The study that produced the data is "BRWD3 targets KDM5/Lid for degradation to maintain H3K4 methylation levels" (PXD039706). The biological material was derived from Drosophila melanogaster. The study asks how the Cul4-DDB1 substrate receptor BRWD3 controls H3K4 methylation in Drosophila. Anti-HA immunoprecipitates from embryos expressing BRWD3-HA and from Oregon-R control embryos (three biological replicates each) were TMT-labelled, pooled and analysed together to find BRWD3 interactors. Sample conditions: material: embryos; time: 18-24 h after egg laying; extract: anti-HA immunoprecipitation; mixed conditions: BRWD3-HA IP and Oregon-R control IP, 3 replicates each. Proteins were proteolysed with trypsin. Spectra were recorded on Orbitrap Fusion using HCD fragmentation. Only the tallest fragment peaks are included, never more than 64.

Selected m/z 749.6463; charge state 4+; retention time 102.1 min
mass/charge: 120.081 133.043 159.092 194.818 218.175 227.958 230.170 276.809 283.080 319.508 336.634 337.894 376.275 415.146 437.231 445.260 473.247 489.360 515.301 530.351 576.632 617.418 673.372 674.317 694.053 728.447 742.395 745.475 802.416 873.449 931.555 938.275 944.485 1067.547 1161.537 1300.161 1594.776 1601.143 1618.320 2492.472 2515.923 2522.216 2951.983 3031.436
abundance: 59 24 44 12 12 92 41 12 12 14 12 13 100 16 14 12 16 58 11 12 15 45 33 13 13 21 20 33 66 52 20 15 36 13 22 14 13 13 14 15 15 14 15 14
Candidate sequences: {"(+229.16)-QSLDEAAC(+57.02)GVFTNSEILWQQIK(+229.16)": 0.99}
Modified residues: a TMT 6/10/11-plex tag on the N-terminus, carbamidomethylation on C8 and a TMT 6/10/11-plex tag on K22
Calculated monoisotopic mass: 2994.5527 Da
Error: +1.1 ppm
Matched intensity: 60%
Protein: Cytosol aminopeptidase (S-Lap1, Q9VSM6)
Organism: Drosophila melanogaster
Residues whose order the peaks leave open: Q1-S2, L3-D4, C8-G9, V10-L17
Labelled peaks:
m/z 120.08: Imm-F
m/z 133.04: Imm-C(cam)
m/z 159.09: Imm-W
m/z 230.17: cleaved tag
m/z 376.28: y1
m/z 445.26: b2
m/z 489.36: y2
m/z 530.35: a3
m/z 617.42: y3
m/z 673.37: b4
m/z 728.45: y4-NH3
m/z 745.48: y4
m/z 802.42: b5
m/z 873.45: b6
m/z 931.56: y5
m/z 944.49: b7
m/z 1161.54: b9